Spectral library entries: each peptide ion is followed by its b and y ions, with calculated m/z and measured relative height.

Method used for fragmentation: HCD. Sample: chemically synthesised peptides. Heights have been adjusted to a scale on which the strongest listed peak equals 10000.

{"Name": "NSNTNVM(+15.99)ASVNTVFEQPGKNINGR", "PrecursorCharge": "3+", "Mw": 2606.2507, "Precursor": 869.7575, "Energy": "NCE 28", "mzs": [855.480, 989.494, 915.977, 1259.649, 202.082, 880.458, 1096.050, 787.408, 428.243, 573.310, 983.538, 1039.028, 1112.581, 1146.574, 417.173, 730.386, 836.942, 1573.808, 316.125, 346.183, 531.216, 758.427, 1358.718, 679.862], "intensities": [10000, 7954, 6592, 5000, 2954, 2954, 2954, 2500, 2046, 1818, 1818, 1818, 1818, 1818, 1591, 1591, 1364, 1136, 909, 909, 909, 909, 909, 682], "ann": ["y8", "y18^2", "y17^2", "y11", "b2", "y16^2", "y20^2", "y14^2", "y8^2", "y5", "y9", "y19^2", "y10", "y21^2", "b4", "y13^2", "y15^2", "y14", "b3", "y3", "b5", "y7", "y12", "y12^2"]}

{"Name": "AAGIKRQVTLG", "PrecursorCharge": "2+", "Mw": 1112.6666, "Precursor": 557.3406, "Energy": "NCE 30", "mzs": [519.825, 463.283, 486.303, 801.494, 521.822, 824.510, 313.187, 143.081, 412.759, 971.600, 200.103, 189.123, 673.399, 925.558, 457.793, 290.171, 441.282], "intensities": [10000, 7300, 5601, 5298, 4199, 4199, 3000, 2900, 2800, 2800, 2700, 2400, 1899, 1600, 1300, 900, 800], "ann": ["b10^2", "b9^2", "y9^2", "y7", "y10^2", "b8", "b4", "b2", "b8^2", "y9", "b3", "y2", "y6", "b9", "y8^2", "y3", "b5"]}

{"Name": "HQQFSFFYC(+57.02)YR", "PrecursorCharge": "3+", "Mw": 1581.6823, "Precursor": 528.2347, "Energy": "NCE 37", "mzs": [661.276, 498.213, 808.345, 266.125, 394.183, 175.119, 628.284, 338.182, 541.252, 775.352, 955.413, 314.646, 331.142, 922.421, 1042.445, 249.610], "intensities": [10000, 6401, 5000, 3501, 3000, 2600, 1899, 1600, 1600, 1500, 1300, 400, 300, 300, 300, 100], "ann": ["y4", "y3", "y5", "b2", "b3", "y1", "b5", "y2", "b4", "b6", "y6", "b5^2", "y4^2", "b7", "y7", "y3^2"]}

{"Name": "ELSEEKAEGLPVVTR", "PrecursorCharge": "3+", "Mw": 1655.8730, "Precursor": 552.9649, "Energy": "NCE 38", "mzs": [571.356, 375.235, 474.303, 286.182, 175.119, 941.541, 741.462, 870.504, 276.167, 243.134, 535.322, 707.880, 684.440, 973.447, 1069.636], "intensities": [10000, 4399, 3799, 3601, 1400, 1400, 1200, 1000, 700, 400, 300, 300, 200, 200, 200], "ann": ["y5", "y3", "y4", "y5^2", "y1", "y9", "y7", "y8", "y2", "b2", "y10^2", "y13^2", "y6", "b9", "y10"]}

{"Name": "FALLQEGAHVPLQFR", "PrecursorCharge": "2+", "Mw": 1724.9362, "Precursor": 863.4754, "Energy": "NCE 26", "mzs": [660.383, 1066.568, 1024.569, 896.510, 967.500, 332.197, 1153.611, 1281.670, 759.451, 697.881, 754.423, 219.113, 641.339, 175.119, 322.187, 445.281, 702.382, 830.441, 573.340, 1394.754, 450.246, 789.941, 577.309, 1276.705, 1163.621], "intensities": [10000, 4600, 3401, 3201, 2900, 2700, 2600, 2300, 2100, 1899, 1400, 1100, 1000, 700, 600, 600, 600, 600, 500, 500, 400, 400, 300, 300, 200], "ann": ["y5", "b10", "y9", "y7", "b9", "b3", "y10", "y11", "y6", "y12^2", "y13^2", "b2", "y11^2", "y1", "y2", "b4", "b6", "b8", "b5", "y12", "y3", "y14^2", "y10^2", "b12", "b11"]}

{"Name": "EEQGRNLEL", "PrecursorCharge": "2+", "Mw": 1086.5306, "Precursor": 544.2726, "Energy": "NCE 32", "mzs": [701.394, 829.453, 132.102, 827.401, 956.443, 714.317, 259.092, 958.495, 414.204, 600.274], "intensities": [10000, 9844, 9385, 5537, 5078, 3845, 2153, 1077, 923, 769], "ann": ["y6", "y7", "y1", "b7", "b8", "b6", "b2", "y8", "b7^2", "b5"]}

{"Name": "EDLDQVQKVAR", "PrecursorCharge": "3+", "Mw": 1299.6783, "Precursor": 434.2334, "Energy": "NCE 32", "mzs": [472.270, 601.378, 700.446, 345.224, 473.319, 246.156, 175.119, 528.812, 414.756, 350.727, 943.532, 237.163, 586.325, 245.077, 828.505, 301.193], "intensities": [10000, 7998, 5098, 4900, 4700, 3501, 2800, 2400, 2100, 1600, 1100, 800, 700, 600, 600, 300], "ann": ["y8^2", "y5", "y6", "y3", "y4", "y2", "y1", "y9^2", "y7^2", "y6^2", "y8", "y4^2", "y10^2", "b2", "y7", "y5^2"]}

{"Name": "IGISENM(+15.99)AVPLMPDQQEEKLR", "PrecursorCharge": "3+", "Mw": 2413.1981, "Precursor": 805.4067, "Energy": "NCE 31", "mzs": [1142.580, 571.794, 742.382, 1483.757, 931.455, 637.314, 930.500, 175.119, 1273.620, 1045.527, 802.442, 832.387, 674.383, 171.113, 761.350, 545.341, 1141.592, 416.298, 523.267, 465.754, 791.917, 288.203, 1028.508, 827.435, 1386.705, 284.197, 371.229, 614.314, 957.974, 500.271, 693.856, 1022.496], "intensities": [10000, 5298, 4900, 4900, 2600, 2300, 2100, 1700, 1700, 1400, 1200, 1100, 1000, 900, 900, 800, 800, 700, 700, 600, 600, 500, 500, 400, 400, 300, 300, 300, 300, 200, 200, 200], "ann": ["y9", "y9^2", "y12^2", "y12", "b9", "y10^2", "y7", "y1", "y10", "y8", "y6", "b8", "y5", "b2", "b7", "y4", "b11", "y3", "y8^2", "y7^2", "y13^2", "y2", "b10", "y14^2", "y11", "b3", "b4", "b6", "y16^2", "b5", "y11^2", "y17^2"]}

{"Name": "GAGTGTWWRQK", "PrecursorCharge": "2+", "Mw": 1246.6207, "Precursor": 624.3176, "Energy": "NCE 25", "mzs": [560.288, 961.500, 617.352, 803.431, 531.778, 481.254, 431.272, 1119.569, 595.807, 904.479, 287.135, 973.464, 1101.522, 147.113, 275.171, 129.066, 344.156, 1062.548, 186.087, 402.219, 445.204, 631.283], "intensities": [10000, 5820, 4546, 4182, 3999, 2727, 2546, 2363, 2181, 2181, 2000, 2000, 1818, 1091, 1091, 545, 545, 545, 364, 364, 364, 364], "ann": ["y9^2", "y7", "y4", "y5", "y8^2", "y7^2", "y3", "y9", "y10^2", "y6", "b4", "b9", "b10", "y1", "y2", "b2", "b5", "y8", "b3", "y5^2", "b6", "b7"]}

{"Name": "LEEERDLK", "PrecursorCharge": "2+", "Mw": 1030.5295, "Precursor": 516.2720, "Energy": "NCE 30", "mzs": [772.347, 260.197, 789.410, 243.134, 147.113, 918.453, 885.431, 459.730, 660.367, 395.209, 531.325, 657.320, 386.677, 372.177], "intensities": [10000, 8301, 4500, 2700, 2600, 2300, 1600, 1400, 1000, 700, 600, 400, 300, 200], "ann": ["b6", "y2", "y6", "b2", "y1", "y7", "b7", "y7^2", "y5", "y6^2", "y4", "b5", "b6^2", "b3"]}

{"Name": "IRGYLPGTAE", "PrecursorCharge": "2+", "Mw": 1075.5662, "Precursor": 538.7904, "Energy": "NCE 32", "mzs": [603.361, 148.060, 219.098, 858.483, 474.219, 757.436, 929.520, 490.277, 429.745], "intensities": [10000, 3999, 3701, 3401, 3201, 3101, 1600, 1400, 900], "ann": ["b5", "y1", "y2", "b8", "y5", "b7", "b9", "b4", "b8^2"]}

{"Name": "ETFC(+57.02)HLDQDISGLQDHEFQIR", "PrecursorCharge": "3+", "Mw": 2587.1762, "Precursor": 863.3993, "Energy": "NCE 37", "mzs": [829.432, 175.119, 692.373, 563.330, 944.458, 1072.517, 1329.655, 415.219, 1146.452, 1242.623, 416.262, 665.331, 675.255, 788.340, 231.098, 288.203, 903.367, 621.815, 957.471, 1442.739, 452.187], "intensities": [10000, 7998, 6821, 5527, 4236, 3647, 3176, 2354, 2235, 1882, 1647, 1647, 1647, 1530, 1412, 1412, 1177, 706, 706, 706, 588], "ann": ["y6", "y1", "y5", "y4", "y7", "y8", "y11", "y6^2", "b9", "y10", "y3", "y11^2", "b5", "b6", "b2", "y2", "b7", "y10^2", "y16^2", "y12", "b7^2"]}